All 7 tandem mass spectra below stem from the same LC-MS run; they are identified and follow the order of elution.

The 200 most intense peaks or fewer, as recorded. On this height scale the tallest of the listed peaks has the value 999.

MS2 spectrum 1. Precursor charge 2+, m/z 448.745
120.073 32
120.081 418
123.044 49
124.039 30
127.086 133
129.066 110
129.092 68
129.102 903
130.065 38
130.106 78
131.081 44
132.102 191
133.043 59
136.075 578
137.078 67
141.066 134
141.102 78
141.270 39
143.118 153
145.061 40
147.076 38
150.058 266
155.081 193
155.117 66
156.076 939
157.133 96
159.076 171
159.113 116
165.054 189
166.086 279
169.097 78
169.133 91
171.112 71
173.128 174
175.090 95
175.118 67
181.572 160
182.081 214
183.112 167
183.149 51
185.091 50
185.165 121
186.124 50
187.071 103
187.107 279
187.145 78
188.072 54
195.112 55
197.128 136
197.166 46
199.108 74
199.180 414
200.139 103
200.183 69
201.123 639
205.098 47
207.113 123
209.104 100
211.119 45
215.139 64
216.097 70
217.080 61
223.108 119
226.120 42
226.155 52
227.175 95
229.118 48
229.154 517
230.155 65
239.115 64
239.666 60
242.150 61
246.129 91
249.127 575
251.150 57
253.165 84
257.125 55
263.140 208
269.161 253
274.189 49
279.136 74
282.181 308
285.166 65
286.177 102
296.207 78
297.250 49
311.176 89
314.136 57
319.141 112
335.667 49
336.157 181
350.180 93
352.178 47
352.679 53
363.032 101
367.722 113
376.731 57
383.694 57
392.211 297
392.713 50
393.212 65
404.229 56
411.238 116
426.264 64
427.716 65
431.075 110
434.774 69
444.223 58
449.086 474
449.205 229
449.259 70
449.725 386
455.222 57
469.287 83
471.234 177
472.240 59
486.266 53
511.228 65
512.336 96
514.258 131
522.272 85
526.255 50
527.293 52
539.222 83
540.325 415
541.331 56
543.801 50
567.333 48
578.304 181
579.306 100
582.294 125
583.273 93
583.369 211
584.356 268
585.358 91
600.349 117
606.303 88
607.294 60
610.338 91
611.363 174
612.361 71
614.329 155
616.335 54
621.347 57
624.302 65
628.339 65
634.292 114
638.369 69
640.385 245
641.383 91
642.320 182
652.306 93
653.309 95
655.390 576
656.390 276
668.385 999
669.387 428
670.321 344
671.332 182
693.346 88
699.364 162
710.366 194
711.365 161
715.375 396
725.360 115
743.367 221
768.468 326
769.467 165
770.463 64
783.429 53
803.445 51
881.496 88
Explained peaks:
- a2, 199.18
- y7, 670.32
- y8²⁺, 392.21
- y2, 269.16
- y1, 132.10
- b2, 227.18
- y6, 583.27
- y7-H2O, 652.31
- a2+i, 200.18
- b7, 628.34
- y4, 455.22
- y2-H2O, 251.15
- y8²⁺+i, 392.71
- y5, 526.26
- y7²⁺, 335.67
Rank 1: LLSGAGEHL (prob. 90%)
Monoisotopic mass: 895.4763 Da | Order not shown by the fragments: G6-E7

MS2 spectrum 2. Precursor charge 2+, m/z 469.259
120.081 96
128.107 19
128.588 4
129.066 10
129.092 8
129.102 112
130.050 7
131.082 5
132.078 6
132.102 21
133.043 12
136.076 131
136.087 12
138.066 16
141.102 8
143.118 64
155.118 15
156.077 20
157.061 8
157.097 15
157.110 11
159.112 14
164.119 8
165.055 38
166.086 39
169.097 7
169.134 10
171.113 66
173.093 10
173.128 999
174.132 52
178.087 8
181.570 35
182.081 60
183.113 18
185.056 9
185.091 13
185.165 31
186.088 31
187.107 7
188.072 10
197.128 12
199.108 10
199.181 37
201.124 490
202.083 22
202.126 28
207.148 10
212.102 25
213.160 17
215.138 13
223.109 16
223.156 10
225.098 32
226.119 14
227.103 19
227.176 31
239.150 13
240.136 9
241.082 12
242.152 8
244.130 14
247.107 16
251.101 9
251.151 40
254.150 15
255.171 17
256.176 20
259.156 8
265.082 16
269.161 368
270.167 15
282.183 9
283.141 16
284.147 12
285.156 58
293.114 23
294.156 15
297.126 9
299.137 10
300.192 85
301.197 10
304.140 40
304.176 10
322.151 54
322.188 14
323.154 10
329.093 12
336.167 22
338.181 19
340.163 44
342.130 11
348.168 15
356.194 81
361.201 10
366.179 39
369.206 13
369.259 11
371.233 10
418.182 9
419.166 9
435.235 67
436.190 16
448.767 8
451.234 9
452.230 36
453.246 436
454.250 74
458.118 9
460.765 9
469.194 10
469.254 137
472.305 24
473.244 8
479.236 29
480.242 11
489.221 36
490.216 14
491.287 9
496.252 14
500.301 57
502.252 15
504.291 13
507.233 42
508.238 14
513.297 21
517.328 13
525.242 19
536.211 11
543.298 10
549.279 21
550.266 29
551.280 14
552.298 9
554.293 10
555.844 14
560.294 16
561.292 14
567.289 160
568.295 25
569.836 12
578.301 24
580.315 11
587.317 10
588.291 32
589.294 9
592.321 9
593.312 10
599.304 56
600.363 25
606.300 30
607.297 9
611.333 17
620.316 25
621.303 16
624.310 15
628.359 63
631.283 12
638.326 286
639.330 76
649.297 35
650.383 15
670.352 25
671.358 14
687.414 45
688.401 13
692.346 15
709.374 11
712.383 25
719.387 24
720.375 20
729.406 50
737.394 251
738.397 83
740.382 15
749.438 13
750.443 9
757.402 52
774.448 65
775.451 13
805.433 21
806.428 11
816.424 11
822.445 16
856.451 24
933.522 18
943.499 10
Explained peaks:
- a2, 173.13
- b2, 201.12
- y4, 453.25
- y2, 269.16
- y6, 638.33
- y7, 737.39
- y5, 567.29
- b3, 300.19
- y7+i, 738.40
- y3, 356.19
- y6+i, 639.33
- y4+i, 454.25
- y4-H2O, 435.24
- int(VA), 171.11
- int(VA-CO), 143.12
- int(VAN), 285.16
- int(PSH), 322.15
- a2+i, 174.13
- y2-H2O, 251.15
- int(PSH-H2O), 304.14
- int(SH), 225.10
- int(LV-CO), 185.17
- int(AN), 186.09
- y5-NH3, 550.27
- b2+i, 202.13
- y5+i, 568.30
- int(NP), 212.10
- y6-H2O, 620.32
- y7-H2O, 719.39
- y1, 132.10
- y5-H2O, 549.28
- y7-NH3, 720.38
- y3-H2O, 338.18
- b2-H2O, 183.11
- int(LV), 213.16
- int(ANP), 283.14
- y6-NH3, 621.30
- y2+i, 270.17
- int(PS-CO), 157.10
- int(PS), 185.09
- y7²⁺, 369.21
- b3+i, 301.20
- b4, 371.23
- int(NPS), 299.14
- int(PSH)+i, 323.15
- b3-H2O, 282.18
Rank 1: SLVANPSHL (prob. 99%)
Monoisotopic mass: 936.5029 Da | Order not shown by the fragments: S1-L2

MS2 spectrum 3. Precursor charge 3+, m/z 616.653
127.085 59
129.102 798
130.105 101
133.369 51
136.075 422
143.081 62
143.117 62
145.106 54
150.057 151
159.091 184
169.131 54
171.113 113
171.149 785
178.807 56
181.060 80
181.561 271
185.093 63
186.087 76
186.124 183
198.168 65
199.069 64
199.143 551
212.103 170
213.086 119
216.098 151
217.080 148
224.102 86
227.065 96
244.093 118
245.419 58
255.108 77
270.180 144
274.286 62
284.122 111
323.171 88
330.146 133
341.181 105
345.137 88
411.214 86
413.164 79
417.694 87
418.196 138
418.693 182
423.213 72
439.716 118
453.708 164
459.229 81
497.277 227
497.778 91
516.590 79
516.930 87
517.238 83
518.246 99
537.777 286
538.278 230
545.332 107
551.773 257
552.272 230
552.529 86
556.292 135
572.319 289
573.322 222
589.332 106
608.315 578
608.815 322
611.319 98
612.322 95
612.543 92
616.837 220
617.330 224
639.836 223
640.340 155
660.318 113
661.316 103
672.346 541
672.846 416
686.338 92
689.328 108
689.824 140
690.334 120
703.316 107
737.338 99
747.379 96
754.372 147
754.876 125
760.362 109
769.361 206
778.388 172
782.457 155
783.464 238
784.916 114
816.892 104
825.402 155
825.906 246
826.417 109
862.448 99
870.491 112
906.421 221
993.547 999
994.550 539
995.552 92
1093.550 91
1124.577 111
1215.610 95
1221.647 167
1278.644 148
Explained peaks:
- y8, 993.55
- a2, 171.15
- b2, 199.14
- y8+i, 994.55
- y15²⁺+i, 825.91
- y8²⁺, 497.28
- y11²⁺, 639.84
- y10, 1221.65
- y15²⁺, 825.40
- y11²⁺+i, 640.34
- y11, 1278.64
- y13²⁺, 754.37
- b3, 270.18
- y13²⁺+i, 754.88
- b13-H2O²⁺, 660.32
- y9, 1124.58
- y15-NH3²⁺, 816.89
- y10²⁺, 611.32
- y8+2i, 995.55
- y8²⁺+i, 497.78
Rank 1: VVAANDGPMPQTREHLL (prob. 90%)
Monoisotopic mass: 1846.9360 Da | Order not shown by the fragments: N5-D6, P10-L17

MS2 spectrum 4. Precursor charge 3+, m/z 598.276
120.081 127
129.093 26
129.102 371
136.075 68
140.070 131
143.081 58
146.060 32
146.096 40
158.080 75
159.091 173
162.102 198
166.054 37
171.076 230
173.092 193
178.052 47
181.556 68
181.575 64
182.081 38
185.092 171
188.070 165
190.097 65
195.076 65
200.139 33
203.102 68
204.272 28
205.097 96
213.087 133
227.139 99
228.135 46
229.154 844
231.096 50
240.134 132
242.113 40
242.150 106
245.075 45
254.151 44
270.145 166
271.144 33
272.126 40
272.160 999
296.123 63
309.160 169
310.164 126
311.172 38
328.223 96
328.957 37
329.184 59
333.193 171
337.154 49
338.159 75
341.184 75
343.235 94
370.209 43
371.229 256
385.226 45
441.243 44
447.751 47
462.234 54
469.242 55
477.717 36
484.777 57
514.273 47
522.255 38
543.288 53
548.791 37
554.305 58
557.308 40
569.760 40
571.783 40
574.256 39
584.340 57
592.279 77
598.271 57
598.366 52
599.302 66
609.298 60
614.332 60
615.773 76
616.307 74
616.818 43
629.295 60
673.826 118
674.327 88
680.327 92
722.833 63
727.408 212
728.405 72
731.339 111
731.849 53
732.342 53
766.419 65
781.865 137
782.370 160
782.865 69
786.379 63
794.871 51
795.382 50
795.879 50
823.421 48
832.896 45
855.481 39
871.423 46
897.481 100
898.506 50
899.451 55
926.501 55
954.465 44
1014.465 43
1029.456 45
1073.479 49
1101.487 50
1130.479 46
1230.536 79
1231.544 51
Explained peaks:
- W immonium, 159.09
- y2, 333.19
- y12²⁺+i, 782.37
- y12²⁺, 781.87
- b2-H2O, 213.09
- F immonium, 120.08
- y10²⁺, 673.83
- y11²⁺, 731.34
- y1, 205.10
- y10²⁺+i, 674.33
- parent-H2O³⁺, 592.28
- y9²⁺, 616.31
- a2, 203.10
- y11-NH3²⁺, 722.83
- y4, 609.30
- parent³⁺, 598.27
- y3, 462.23
- b13²⁺, 794.87
- b2, 231.10
- b9-H2O, 1029.46
- y7-NH3, 1014.47
Rank 1: ETTDDSLREHFEKW (prob. 99%)
Monoisotopic mass: 1791.8064 Da | Order not shown by the fragments: E1-T2, S6-H10

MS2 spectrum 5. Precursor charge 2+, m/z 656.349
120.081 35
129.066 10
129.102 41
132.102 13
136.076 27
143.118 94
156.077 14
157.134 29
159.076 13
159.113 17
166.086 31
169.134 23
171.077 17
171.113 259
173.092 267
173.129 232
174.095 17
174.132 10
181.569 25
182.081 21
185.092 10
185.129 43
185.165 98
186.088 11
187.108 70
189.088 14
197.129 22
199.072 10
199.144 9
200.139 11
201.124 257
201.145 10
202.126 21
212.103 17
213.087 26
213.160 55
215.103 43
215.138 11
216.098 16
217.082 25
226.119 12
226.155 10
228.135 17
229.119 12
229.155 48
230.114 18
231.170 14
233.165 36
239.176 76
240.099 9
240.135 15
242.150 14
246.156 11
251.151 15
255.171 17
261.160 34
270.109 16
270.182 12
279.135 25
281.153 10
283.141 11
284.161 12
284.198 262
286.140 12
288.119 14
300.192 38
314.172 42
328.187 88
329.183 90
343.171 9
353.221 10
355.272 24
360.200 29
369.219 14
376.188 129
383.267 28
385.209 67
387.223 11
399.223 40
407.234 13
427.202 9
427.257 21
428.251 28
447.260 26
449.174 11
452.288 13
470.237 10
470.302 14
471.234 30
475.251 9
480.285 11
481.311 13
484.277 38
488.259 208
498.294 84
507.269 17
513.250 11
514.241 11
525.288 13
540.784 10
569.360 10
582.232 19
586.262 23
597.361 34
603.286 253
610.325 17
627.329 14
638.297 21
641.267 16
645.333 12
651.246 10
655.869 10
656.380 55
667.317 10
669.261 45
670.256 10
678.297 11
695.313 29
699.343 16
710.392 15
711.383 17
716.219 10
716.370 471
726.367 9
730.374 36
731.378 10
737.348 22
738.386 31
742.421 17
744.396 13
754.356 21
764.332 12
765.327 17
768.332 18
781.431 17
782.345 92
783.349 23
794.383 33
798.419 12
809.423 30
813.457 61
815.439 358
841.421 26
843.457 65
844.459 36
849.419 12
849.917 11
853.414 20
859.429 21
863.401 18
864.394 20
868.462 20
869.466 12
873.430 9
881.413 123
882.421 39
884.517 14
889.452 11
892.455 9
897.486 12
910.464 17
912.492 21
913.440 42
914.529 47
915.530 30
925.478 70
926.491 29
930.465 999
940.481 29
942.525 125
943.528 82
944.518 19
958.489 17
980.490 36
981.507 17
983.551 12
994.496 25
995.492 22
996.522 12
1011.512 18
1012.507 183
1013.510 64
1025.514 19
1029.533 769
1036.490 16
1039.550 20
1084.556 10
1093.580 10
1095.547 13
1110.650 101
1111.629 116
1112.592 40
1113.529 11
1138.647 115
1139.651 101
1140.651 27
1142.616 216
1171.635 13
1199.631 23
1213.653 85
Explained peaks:
- b2, 201.12
- a2, 173.13
- y10, 1012.51
- y9, 925.48
- y10+i, 1013.51
- y2-H2O, 213.16
- b3, 300.19
- y10-H2O, 994.50
- y10-H2O+i, 995.49
- b2+i, 202.13
- y2, 231.17
- y1, 132.10
- y4, 481.31
- b4, 387.22
- a2+i, 174.13
Rank 1: SLVSGGTDNHLVL (prob. 90%)
Monoisotopic mass: 1310.6830 Da | Order not shown by the fragments: S1-L2, G5-N9, H10-L11

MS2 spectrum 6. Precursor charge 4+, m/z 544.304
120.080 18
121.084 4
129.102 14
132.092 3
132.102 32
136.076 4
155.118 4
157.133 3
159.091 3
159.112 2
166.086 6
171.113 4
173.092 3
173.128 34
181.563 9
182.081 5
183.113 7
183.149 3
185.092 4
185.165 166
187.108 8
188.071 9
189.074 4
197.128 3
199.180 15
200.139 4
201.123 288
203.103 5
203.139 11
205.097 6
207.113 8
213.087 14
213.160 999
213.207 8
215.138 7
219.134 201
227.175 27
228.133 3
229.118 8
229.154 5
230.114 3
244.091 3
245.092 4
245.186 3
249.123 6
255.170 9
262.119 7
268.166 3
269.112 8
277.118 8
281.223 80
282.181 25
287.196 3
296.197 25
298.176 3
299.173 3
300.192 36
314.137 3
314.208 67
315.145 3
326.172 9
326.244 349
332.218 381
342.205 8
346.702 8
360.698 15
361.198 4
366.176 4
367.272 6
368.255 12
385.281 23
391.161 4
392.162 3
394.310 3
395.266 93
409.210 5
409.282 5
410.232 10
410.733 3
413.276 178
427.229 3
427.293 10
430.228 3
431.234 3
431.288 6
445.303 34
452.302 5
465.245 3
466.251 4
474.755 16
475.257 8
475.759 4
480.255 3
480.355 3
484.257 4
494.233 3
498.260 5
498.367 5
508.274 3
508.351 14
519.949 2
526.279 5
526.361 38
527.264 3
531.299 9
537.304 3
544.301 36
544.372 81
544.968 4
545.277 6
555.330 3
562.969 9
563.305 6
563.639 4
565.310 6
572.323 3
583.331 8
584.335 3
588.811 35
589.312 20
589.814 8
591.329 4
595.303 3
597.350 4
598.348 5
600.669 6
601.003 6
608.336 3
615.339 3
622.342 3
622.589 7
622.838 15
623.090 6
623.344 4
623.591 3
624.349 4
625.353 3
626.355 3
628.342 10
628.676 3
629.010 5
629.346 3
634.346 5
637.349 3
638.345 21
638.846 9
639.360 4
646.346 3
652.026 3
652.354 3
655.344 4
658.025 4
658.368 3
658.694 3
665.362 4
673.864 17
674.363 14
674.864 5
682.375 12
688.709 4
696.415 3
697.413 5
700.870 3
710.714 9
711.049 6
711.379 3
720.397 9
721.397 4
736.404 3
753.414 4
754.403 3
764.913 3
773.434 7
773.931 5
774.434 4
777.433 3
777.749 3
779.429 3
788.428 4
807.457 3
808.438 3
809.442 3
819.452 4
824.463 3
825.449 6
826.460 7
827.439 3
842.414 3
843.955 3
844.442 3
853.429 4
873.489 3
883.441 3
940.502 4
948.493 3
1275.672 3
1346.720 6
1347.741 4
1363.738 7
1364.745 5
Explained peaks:
- parent⁴⁺, 544.30
- b10²⁺, 588.81
- y1, 132.10
- b11²⁺, 638.35
- b10²⁺+i, 589.31
- b12²⁺, 673.86
- b8²⁺, 474.76
- b6²⁺, 360.70
- b12²⁺+i, 674.36
- y7-H2O, 682.38
- y2, 203.14
- b7²⁺, 410.23
- b11²⁺+i, 638.85
- b15³⁺, 562.97
- b6, 720.40
- b9²⁺, 531.30
- b8²⁺+i, 475.26
- b10²⁺+2i, 589.81
- b5, 583.33
- b15³⁺+i, 563.31
- b16³⁺+i, 601.00
- b12, 1346.72
- b16³⁺, 600.67
- b12²⁺+2i, 674.86
- b17³⁺, 634.35
- b18³⁺, 658.03
- b4-H2O, 466.25
- b6+i, 721.40
- b8²⁺+2i, 475.76
- b15³⁺+2i, 563.64
- b6²⁺+i, 361.20
- b7, 819.45
- b11, 1275.67
- b15²⁺, 843.96
- b5+i, 584.34
- b14-H2O²⁺, 777.43
- b7²⁺+i, 410.73
Rank 1: ARQQVHVELDVAKPDLTAAL (prob. 90%)
Monoisotopic mass: 2173.1855 Da | Order not shown by the fragments: A1-V5, K13-D15

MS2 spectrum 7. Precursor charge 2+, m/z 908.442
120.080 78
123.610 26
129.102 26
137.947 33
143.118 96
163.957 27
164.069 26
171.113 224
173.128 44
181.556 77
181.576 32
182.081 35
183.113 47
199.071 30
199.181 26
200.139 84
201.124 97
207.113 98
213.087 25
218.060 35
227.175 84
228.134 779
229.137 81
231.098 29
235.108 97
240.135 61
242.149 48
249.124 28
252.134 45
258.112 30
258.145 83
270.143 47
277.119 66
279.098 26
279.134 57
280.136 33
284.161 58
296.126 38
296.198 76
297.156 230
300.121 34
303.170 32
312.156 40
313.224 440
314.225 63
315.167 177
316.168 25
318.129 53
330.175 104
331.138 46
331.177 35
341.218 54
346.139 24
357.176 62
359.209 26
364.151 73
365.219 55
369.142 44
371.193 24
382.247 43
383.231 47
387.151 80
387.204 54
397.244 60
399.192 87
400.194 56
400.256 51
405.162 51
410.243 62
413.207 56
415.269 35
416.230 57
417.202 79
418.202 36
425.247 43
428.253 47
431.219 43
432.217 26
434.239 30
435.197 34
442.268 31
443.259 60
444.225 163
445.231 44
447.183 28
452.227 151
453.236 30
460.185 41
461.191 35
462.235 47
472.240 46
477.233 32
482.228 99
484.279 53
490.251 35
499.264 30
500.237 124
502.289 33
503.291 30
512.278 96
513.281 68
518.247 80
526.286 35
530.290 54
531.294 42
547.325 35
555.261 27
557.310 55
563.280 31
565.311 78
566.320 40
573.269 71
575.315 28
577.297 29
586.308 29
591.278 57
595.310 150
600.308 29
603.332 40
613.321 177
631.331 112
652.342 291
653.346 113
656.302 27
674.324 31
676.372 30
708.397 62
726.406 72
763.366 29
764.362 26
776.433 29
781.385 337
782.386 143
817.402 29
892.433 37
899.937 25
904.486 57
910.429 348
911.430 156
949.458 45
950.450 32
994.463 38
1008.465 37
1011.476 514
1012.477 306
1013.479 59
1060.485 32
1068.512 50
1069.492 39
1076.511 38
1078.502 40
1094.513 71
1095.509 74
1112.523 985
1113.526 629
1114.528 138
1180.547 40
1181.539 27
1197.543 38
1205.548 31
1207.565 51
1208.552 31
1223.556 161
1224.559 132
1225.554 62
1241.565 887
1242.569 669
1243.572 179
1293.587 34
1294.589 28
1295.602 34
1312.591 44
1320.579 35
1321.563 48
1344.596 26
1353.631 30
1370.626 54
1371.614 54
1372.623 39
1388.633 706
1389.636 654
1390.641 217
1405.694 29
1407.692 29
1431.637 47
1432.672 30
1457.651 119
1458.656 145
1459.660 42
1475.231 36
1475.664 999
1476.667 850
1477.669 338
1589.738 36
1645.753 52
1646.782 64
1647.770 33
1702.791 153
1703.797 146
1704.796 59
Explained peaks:
- y12, 1475.66
- y9, 1112.52
- y10, 1241.57
- y12+i, 1476.67
- b3, 228.13
- y11, 1388.63
- y10+i, 1242.57
- y11+i, 1389.64
- y9+i, 1113.53
- y8, 1011.48
- a4, 313.22
- y7, 910.43
- y12+2i, 1477.67
- y6, 781.39
- y8+i, 1012.48
- y5, 652.34
- b2, 171.11
- y11+2i, 1390.64
- y10+2i, 1243.57
- int(GGLS), 315.17
- y10-H2O, 1223.56
- y7+i, 911.43
- y15, 1702.79
- y3, 452.23
- y15+i, 1703.80
- y12-H2O+i, 1458.66
- y6+i, 782.39
- y9+2i, 1114.53
- y10-H2O+i, 1224.56
- y12-H2O, 1457.65
- y5+i, 653.35
- int(SF-CO), 207.11
- int(LS), 201.12
- int(SF), 235.11
- a2, 143.12
- a3, 200.14
- int(GLS), 258.15
- b3+i, 229.14
- y4, 565.31
- F immonium, 120.08
- y9-H2O+i, 1095.51
- int(SFE), 364.15
- y9-H2O, 1094.51
- int(FE), 277.12
- a4+i, 314.23
- b5-H2O, 410.24
- y10-H2O+2i, 1225.55
- int(GLS-H2O), 240.14
- y15+2i, 1704.80
- y8+2i, 1013.48
- b6-H2O, 557.31
- y11-H2O, 1370.63
- b4, 341.22
- a5, 400.26
- b5, 428.25
- int(LS-H2O), 183.11
- int(LS-CO), 173.13
- y12-H2O+2i, 1459.66
- y2, 296.13
- int(ETTE), 461.19
- a6, 547.33
- y1, 182.08
- y3-NH3, 435.20
- int(LSFE), 477.23
- int(ET), 231.10
- int(FE-CO), 249.12
- b6, 575.32
- y2-NH3, 279.10
- parent-NH3²⁺, 899.94
- int(GGLS)+i, 316.17
- int(ET-H2O), 213.09
- int(SFE-H2O), 346.14
Rank 1: IGGLSFETTEESLRNY (prob. 99%)
Monoisotopic mass: 1814.8687 Da | Order not shown by the fragments: none

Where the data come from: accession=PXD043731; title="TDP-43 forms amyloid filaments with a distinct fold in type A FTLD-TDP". The specimen is from Homo sapiens. Digestion protease: chymotrypsin. How were the spectra acquired? On Orbitrap Eclipse, using HCD.